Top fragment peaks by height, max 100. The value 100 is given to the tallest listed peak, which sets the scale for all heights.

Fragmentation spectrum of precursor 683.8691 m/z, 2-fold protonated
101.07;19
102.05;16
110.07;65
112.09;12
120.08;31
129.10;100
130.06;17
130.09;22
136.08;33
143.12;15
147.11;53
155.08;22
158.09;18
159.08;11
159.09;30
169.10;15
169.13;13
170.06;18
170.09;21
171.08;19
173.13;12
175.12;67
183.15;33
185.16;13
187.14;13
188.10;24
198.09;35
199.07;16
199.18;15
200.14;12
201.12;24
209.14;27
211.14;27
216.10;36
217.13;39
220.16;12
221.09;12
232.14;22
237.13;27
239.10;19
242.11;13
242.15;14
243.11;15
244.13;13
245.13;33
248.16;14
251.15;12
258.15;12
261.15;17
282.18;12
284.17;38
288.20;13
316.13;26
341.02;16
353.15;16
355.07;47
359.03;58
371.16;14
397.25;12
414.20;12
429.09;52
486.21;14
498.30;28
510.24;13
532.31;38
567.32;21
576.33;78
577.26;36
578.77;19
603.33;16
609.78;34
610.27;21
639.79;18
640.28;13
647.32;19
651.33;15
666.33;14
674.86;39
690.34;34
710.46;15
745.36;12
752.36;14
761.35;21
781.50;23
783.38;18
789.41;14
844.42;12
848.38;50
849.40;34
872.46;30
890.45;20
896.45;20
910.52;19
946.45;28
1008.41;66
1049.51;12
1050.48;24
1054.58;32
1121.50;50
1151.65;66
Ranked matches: {"QSPGSEALVTLHK": 0.99}
PTMs: none; Monoisotopic mass: 1365.7252 Da; Share of listed intensity explained: 31%; Bonds covered: 9 of 12; Taxon: Vibrio cholerae; Observed mass: 1365.724 Da
Annotated peaks:
ion	m/z
y1	147.11
y2	284.17
y3	397.25
y4	498.30
y6	710.46
y7	781.50
y8	910.52
y10	1054.58
y11	1151.65
y11²⁺	576.33
b2	216.10
y1-H2O	129.10
y1-NH3	130.09
y11-H2O²⁺	567.32
b2-H2O	198.09
b2-NH3	199.07
b4-NH3	353.15
b8-H2O	752.36
a1	101.07
a2	188.10
parent-H2O²⁺	674.86
internal SPG	242.11
imm(E)	102.05
imm(H)	110.07

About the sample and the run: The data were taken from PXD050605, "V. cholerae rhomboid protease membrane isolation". Organism: Vibrio cholerae O1 biovar El Tor str. N16961. The sample: strain: N16961; material: membrane fraction; fraction: gel band 10. Protein cleavage by trypsin. The instrument was Orbitrap Fusion Lumos.